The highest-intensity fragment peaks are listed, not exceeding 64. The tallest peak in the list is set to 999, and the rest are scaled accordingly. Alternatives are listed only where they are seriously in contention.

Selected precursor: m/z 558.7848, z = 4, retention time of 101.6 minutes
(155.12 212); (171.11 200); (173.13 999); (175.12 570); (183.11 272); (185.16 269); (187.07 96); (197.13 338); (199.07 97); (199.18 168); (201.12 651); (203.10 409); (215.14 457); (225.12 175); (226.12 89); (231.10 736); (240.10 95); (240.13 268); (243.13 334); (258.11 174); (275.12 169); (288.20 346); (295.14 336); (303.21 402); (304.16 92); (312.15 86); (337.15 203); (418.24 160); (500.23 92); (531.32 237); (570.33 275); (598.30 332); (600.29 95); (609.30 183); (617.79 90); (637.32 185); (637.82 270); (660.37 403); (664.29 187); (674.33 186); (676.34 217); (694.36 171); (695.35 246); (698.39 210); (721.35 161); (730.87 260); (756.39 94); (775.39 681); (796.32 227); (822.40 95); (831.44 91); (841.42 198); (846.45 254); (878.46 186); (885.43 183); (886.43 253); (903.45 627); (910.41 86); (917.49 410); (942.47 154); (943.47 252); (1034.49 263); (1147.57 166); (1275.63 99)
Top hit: VTELEQEKQLMQDELDRK
Confidence: very strong
Molecular formula: C93H158N26O35S; Explained intensity: 36%; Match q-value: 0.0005; Protein's organism: Mus musculus; Measured neutral mass: 2231.110 Da; Order not shown by the fragments: V1-T2, E3-K8, R17-K18
Ions assigned:
173.13,a2
183.11,b2-H2O
201.12,b2
303.21,y2
312.15,b3-H2O
418.24,y3
500.23,ELEQ internal
531.32,y4
660.37,y5
775.39,y6
822.40,y13-NH3++
885.43,y7-H2O
886.43,y7-NH3
903.45,y7
943.47,y15-NH3++
1034.49,y8
1147.57,y9
1275.63,y10

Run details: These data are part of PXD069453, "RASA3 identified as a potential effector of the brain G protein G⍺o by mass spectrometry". This sample is of Mus musculus origin. The sample: material: whole brain lysate immunoprecipitate; treatment: anti-Gαo IP, GDP; dose: 100 µM nucleotide; extract: gel plug in-gel tryptic digest. Protease used: trypsin. The measurements were made on Q Exactive Plus.